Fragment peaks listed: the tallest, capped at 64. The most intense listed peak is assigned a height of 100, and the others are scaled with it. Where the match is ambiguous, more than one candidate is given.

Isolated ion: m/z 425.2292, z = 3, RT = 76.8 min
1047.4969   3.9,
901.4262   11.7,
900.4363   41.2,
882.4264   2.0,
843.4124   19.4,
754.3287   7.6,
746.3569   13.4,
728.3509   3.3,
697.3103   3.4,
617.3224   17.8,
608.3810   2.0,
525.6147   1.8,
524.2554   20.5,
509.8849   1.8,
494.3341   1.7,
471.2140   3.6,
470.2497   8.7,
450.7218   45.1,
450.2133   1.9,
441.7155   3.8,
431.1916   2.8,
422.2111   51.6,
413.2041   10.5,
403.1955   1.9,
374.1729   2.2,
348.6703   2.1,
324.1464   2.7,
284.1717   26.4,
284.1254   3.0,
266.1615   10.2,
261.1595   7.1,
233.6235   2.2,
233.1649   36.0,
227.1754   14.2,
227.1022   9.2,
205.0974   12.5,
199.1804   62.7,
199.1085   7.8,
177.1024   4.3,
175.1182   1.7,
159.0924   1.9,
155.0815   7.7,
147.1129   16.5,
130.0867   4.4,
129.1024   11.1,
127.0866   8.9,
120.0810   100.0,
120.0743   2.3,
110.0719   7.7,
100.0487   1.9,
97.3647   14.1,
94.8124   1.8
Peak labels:
147.11 y1 +K
284.17 y2 +H
470.25 y3 +W
617.32 y4 +F
746.36 y5 +E
843.41 y6 +P
422.21 y6 2+
900.44 y7 +G
450.72 y7 2+
1047.50 y8 +F
524.26 y8 2+
227.18 b2 +IL
129.10 y1-H2O
130.09 y1-NH3
266.16 y2-H2O
728.35 y5-H2O
413.20 y6-H2O 2+
882.43 y7-H2O
441.72 y7-H2O 2+
199.18 a2
127.09 internal GP-CO
155.08 internal GP
177.10 internal FG-CO
199.11 internal PE-CO
205.10 internal FG
227.10 internal PE
233.16 internal LF-CO
261.16 internal LF
284.13 internal GPE
324.15 internal WH
374.17 internal PEF
431.19 internal FGPE
471.21 internal FWH
697.31 internal PEFWH
110.07 imm(H)
120.08 imm(F)
159.09 imm(W)
Putative IDs:
* ILFGPEFWHK [99%]
Formula: C65H88N14O13; Mass error: +0.2 ppm; Bonds covered: 8 of 9; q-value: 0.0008; From protein: AMP nucleosidase (Pden_2515, A1B508); Residues: 233-242; Measured neutral mass: 1272.666 Da; Cleavage: one end was not made by the enzyme; Order not shown by the fragments: none

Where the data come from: The sample derives from Paracoccus denitrificans SD1. The sample: material: cells. Enzyme: trypsin. Fragmentation: HCD; instrument: Orbitrap Exploris 480.